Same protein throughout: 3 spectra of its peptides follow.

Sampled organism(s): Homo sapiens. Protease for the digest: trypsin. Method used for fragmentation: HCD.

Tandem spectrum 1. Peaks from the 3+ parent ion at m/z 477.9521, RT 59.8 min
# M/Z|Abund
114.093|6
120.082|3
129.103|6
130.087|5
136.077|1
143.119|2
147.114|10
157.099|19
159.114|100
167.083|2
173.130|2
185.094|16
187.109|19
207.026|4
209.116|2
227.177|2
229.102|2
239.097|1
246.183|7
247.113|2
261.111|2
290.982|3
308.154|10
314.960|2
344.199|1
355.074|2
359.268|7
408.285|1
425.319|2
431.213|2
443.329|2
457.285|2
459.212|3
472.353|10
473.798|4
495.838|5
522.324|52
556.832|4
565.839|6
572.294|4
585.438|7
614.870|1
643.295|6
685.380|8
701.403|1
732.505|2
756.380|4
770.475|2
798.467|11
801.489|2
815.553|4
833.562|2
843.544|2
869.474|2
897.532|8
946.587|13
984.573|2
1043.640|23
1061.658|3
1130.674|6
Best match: SVPSPMTFLLLVK [99%]
Peaks accounted for:
159.114 → a2
522.324 → y9-18(2+)
1043.640 → y9-18
187.109 → b2
157.099 → internal-PS-28
185.094 → internal-PS
946.587 → y8-18
472.353 → y4
147.114 → y1
246.183 → y2
585.438 → y5
359.268 → y3
129.103 → y1-18
565.839 → y10-18(2+)
1130.674 → y10-18
130.087 → y1-17
473.798 → y8-18(2+)
815.553 → y7-18
120.082 → imm F
1061.658 → y9
227.177 → internal-LL
229.102 → internal-PM
833.562 → y7
167.083 → internal-PS-18
732.505 → y6

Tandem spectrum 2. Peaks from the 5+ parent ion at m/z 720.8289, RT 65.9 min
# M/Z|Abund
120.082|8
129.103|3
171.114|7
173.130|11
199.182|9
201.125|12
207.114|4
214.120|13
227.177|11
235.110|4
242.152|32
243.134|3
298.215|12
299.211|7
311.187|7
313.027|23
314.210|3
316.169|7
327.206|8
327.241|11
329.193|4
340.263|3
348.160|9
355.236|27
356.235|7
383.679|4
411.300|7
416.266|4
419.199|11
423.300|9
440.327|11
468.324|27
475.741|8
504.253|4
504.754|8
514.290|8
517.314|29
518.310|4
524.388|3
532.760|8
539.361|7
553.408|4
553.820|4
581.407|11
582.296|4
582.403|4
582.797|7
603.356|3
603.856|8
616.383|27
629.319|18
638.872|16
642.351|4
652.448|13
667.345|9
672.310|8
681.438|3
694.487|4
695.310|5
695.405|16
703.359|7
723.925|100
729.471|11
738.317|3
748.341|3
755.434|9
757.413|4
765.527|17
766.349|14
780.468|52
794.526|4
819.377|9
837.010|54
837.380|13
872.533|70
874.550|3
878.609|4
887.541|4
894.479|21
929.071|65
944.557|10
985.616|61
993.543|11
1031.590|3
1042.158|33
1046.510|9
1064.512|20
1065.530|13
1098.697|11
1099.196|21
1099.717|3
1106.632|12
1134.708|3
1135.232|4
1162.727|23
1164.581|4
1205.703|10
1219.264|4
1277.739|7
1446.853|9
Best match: FSVVDM(ox)AALGGVLGALLLLALLGLAVLVHKHYGPR [99%]
Peaks accounted for:
723.925 → y13(2+)
872.533 → y16(2+)
929.071 → y17(2+)
985.616 → y18(2+)
837.010 → y15(2+)
780.468 → y14(2+)
1042.158 → y19(2+)
242.152 → internal-ALG
355.236 → internal-LGAL
1162.727 → y22(2+)
1099.196 → y20(2+) M+1
894.479 → y7
1064.512 → b11
629.319 → y5
695.405 → y12(2+)
638.872 → y11(2+)
766.349 → b7
837.380 → b8
214.120 → internal-GGV
1106.632 → y9
298.215 → internal-ALL
227.177 → internal-LL
1098.697 → y20(2+)
993.543 → y8
1205.703 → y10
199.182 → internal-LL-28
819.377 → b8-18
1446.853 → y13
1046.510 → b11-18
327.206 → internal-LGGV
120.082 → imm F
316.169 → b3-18
411.300 → internal-ALLL
171.114 → internal-LG
311.187 → y3-18
695.310 → b6
553.820 → y9(2+)
1219.264 → y23(2+)
235.110 → b2
207.114 → a2
757.413 → y6
329.193 → y3
603.356 → y10(2+)
748.341 → b7-18
340.263 → internal-LLL

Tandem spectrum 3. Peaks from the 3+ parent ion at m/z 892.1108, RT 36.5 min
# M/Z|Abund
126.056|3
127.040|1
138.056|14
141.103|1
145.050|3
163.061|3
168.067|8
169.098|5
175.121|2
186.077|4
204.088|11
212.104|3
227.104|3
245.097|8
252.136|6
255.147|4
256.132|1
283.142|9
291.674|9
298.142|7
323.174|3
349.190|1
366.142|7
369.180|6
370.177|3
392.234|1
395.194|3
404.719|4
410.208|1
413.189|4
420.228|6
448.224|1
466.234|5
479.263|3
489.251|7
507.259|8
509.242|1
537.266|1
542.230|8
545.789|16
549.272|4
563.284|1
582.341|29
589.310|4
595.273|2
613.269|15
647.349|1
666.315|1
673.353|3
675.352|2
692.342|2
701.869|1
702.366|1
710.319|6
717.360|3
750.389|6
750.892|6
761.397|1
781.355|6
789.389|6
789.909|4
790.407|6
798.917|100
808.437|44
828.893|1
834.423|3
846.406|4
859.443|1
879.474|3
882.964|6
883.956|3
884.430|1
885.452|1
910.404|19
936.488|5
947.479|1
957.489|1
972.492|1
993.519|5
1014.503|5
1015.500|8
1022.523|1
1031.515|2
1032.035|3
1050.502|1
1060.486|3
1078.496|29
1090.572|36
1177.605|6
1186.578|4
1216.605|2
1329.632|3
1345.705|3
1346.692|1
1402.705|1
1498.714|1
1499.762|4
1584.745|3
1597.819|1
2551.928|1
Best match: PAEAPM(ox)PAEPAPPGPASPGGAPEPPAAAR [99%]
Peaks accounted for:
798.917 → y18(2+)
808.437 → y8
1090.572 → y12
1078.496 → b11
582.341 → y6
910.404 → b9
545.789 → y12(2+)
613.269 → b6
283.142 → internal-PGGA
291.674 → y6(2+)
507.259 → internal-PPGPAS
245.097 → internal-PM(ox)
542.230 → internal-PM(ox)PAE
298.142 → b3
882.964 → y20(2+)
369.180 → b4
710.319 → b7
1177.605 → y13
420.228 → internal-PAPPG
750.892 → y17(2+) M+1
750.389 → y17(2+)
252.136 → internal-PPG
781.355 → b8
790.407 → y18-17(2+)
1014.503 → b11-64
993.519 → y11
169.098 → b2
936.488 → y10
466.234 → b5
404.719 → y8(2+)
549.272 → b6-64
1499.762 → y17
413.189 → internal-APM(ox)P
789.909 → y18-18(2+)
846.406 → b9-64
589.310 → y13(2+)
212.104 → internal-PGG
1060.486 → b11-18
395.194 → internal-PAEP
1584.745 → b17
673.353 → y15(2+)
717.360 → b8-64
1329.632 → b14
1345.705 → y15
879.474 → y9
227.104 → internal-EP
323.174 → internal-APPG
175.121 → y1
141.103 → a2
1402.705 → y16
563.284 → internal-PAEPAP
1050.502 → a11
410.208 → internal-PGPAS
509.242 → internal-PGGAPE
947.479 → y21(2+)
256.132 → internal-PAS
702.366 → y16(2+) M+1
349.190 → internal-PPGP
1022.523 → y23-18(2+)
701.869 → y16(2+)
448.224 → b5-18

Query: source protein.
Cadherin-related family member 5 (CDHR5, Q9HBB8).

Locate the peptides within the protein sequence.
SVPSPMTFLLLVK (314-326), FSVVDMAALGGVLGALLLLALLGLAVLVHKHYGPR (663-697), PAEAPMPAEPAPPGPASPGGAPEPPAAAR (738-766).

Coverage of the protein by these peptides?
Of 845 residues, they cover 77 (9%).